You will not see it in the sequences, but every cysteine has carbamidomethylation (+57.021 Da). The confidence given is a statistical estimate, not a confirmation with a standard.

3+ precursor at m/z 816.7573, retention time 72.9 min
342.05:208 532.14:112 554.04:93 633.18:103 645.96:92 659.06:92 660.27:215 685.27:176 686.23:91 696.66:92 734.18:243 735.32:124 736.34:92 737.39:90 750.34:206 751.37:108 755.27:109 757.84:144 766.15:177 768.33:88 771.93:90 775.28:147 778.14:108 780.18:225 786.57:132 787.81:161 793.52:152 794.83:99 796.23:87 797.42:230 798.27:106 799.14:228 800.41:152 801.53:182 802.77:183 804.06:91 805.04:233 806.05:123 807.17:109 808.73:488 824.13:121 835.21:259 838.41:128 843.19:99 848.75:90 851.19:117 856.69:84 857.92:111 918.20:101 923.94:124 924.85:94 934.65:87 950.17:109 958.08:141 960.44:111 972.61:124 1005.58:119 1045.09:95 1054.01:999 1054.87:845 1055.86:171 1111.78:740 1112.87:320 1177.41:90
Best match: PEDPYAERPLFGGALTTTFPLR - 99%
Mods: none; Formula: C113H170N28O33; Theoretical neutral mass: 2447.2485 Da; Share of listed intensity explained: 29%; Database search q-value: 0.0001; Order taken from the database: P1-E2, A6-E7, R8-L15, F19-R22
Annotated peaks: 342.05 (b3+), 532.14 (y4+), 633.18 (y5+), 734.18 (y6+), 735.32 (y6+ iso1), 824.13 (y15++), 835.21 (y7+), 857.92 (b16++), 923.94 (y17++), 1005.58 (y18++), 1054.01 (y19++), 1111.78 (y20++)

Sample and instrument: Digestion of the proteins employed trypsin. Which fragmentation method? CID. Fragment masses are of low resolution, good to about 0.5 m/z.